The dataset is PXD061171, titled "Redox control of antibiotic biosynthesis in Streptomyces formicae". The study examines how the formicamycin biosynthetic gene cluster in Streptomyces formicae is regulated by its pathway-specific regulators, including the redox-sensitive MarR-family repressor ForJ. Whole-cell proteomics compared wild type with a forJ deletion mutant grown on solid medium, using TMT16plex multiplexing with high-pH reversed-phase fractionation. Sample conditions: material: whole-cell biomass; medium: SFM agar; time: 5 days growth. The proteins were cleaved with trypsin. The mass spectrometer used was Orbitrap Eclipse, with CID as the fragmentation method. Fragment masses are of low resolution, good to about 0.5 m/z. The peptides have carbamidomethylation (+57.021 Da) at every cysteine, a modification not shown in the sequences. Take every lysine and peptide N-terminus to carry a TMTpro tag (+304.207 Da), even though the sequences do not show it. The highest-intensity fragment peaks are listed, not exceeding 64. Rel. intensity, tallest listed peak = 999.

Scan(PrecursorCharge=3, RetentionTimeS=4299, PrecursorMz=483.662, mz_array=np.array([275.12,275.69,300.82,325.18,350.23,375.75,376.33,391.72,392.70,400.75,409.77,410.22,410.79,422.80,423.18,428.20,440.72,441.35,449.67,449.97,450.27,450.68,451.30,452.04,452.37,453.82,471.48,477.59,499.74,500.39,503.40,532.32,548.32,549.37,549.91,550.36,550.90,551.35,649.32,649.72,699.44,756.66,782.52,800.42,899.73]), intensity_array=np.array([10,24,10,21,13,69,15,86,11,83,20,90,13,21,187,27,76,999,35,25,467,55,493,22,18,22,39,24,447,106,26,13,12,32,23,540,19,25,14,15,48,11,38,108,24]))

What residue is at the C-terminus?
Lysine [K].

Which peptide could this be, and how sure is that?
VVPVTVVK
Match probability: 99%
Competing matches: nothing close

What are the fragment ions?
275.69 y2(2+)
325.18 y3(2+)
375.75 y4(2+)
391.72 b5-H2O(2+)
400.75 b5(2+)
441.35 b6-H2O(2+)
450.27 b6(2+)
451.30 y1
499.74 b7(2+)
503.40 b2
550.36 y2
699.44 b4
782.52 b5-H2O
800.42 b5

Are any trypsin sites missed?
Count: 0.

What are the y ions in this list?
y1, y2, y3 and y4.